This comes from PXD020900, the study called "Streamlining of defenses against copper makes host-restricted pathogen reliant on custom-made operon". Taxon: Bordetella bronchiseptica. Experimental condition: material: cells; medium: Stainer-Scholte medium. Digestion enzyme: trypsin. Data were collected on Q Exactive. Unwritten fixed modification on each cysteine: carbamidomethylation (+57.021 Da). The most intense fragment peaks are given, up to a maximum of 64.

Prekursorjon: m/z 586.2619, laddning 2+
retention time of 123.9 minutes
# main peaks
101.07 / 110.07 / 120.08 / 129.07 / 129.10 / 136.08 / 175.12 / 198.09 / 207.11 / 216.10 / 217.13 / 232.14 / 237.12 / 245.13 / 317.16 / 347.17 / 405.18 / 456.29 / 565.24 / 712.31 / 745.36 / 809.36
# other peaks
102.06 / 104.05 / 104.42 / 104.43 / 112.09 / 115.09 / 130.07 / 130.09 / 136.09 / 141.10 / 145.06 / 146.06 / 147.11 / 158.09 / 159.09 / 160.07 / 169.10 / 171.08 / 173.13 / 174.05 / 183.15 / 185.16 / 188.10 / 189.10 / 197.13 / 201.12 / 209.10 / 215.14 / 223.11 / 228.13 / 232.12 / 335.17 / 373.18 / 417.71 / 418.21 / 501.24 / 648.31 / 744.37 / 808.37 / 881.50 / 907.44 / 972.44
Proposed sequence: AGSFPFM[+15.9949]AN[+0.9840]GR 0.99
Modified residues: oxidation on M7 and deamidation on N9
Chemical formula: C51H74N14O16S
Monoisotopic mass: 1170.5128 Da
Share of listed intensity explained: 59%
Backbone bonds with an ion: 9 of 10
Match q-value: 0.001
Source protein: Dihydrolipoyl dehydrogenase (lpdA_2, A0ABR4RDU7)
Position in protein: 385-395
Neutral mass: 1170.509 Da
Order taken from the database: A1-G2
Annotated peaks:
  175.12 y1
  232.14 y2
  347.17 y3
  418.21 y4
  565.24 y5
  712.31 y6
  809.36 y7
  405.18 y7++
  129.07 b2
  216.10 b3
  158.09 y1-NH3
  501.24 y5-CH4SO
  648.31 y6-CH4SO
  745.36 y7-CH4SO
  373.18 y7-CH4SO++
  198.09 b3-H2O
  101.07 a2
  188.10 a3
  145.06 internal-GS
  217.13 internal-FP-CO
  245.13 internal-FP
  104.05 M immonium
  112.09 R-NH3 immonium
  120.08 F immonium